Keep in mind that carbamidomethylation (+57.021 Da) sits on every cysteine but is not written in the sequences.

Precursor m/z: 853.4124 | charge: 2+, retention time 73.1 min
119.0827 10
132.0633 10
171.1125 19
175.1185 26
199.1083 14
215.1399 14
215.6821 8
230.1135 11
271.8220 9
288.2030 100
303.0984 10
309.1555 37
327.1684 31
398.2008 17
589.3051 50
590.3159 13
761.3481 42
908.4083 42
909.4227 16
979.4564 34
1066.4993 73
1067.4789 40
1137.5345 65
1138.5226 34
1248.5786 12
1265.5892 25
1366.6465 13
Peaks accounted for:
ion	m/z
y1 +R	175.12
y2 +L	288.20
y4 +WD	589.31
y6 +GD	761.35
y7 +F	908.41
y8 +A	979.46
y9 +S	1066.50
y10 +A	1137.53
y11 +Q	1265.59
y12 +T	1366.65
y11-NH3	1248.58
a2	215.14
internal PT-CO	171.11
internal PT	199.11
internal TQ	230.11
internal PTQ-H2O	309.16
internal PTQ	327.17
internal PTQA	398.20
Putative peptide: LEPTQASAFGDWDLR (99%)
Precursor error: -0.3 ppm
Backbone bonds with an ion: 10 of 14
Organism: Streptococcus pneumoniae
Measured neutral mass: 1704.810 Da
Order not shown by the fragments: L1-P3, G10-D11, W12-D13

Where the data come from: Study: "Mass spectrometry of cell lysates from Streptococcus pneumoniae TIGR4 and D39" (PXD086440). The study's record names Streptococcus pneumoniae TIGR4 and Streptococcus pneumoniae D39. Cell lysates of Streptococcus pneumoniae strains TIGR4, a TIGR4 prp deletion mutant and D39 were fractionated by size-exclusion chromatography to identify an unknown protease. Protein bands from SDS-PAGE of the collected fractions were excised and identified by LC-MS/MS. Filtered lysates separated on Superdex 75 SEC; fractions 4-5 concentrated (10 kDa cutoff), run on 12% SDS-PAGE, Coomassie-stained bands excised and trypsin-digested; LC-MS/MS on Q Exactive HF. Proteolysis was carried out with trypsin. For these measurements the instrument was Q Exactive HF.